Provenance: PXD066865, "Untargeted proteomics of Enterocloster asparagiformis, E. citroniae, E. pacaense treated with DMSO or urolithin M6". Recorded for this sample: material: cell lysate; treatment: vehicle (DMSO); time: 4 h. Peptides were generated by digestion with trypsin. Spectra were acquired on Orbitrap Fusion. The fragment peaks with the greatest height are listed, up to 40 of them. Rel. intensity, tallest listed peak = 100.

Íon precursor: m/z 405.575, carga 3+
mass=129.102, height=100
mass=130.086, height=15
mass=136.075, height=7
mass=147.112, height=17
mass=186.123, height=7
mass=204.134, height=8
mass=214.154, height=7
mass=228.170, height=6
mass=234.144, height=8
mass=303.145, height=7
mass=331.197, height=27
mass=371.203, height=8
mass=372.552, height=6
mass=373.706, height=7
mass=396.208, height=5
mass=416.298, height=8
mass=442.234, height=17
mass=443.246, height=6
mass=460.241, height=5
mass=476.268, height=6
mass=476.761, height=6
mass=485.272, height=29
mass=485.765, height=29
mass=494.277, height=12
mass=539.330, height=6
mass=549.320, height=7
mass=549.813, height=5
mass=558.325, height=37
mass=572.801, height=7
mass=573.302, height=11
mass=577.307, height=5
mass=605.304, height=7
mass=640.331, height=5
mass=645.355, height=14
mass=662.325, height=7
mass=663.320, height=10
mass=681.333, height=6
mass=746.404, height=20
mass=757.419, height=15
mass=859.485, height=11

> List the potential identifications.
{"VKQLTGKEPSK": "secure"}

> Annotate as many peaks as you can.
147.112  y1
234.144  y2
331.197  y3
460.241  y4
645.355  y6
746.404  y7
373.706  y7^2+
859.485  y8
494.277  y9^2+
558.325  y10^2+
372.552  y10^3+
228.170  b2
129.102  y1-18
130.086  y1-17
442.234  y4-18
485.272  y9-18^2+
485.765  y9-17^2+
549.320  y10-18^2+
549.813  y10-17^2+
186.123  internal-GK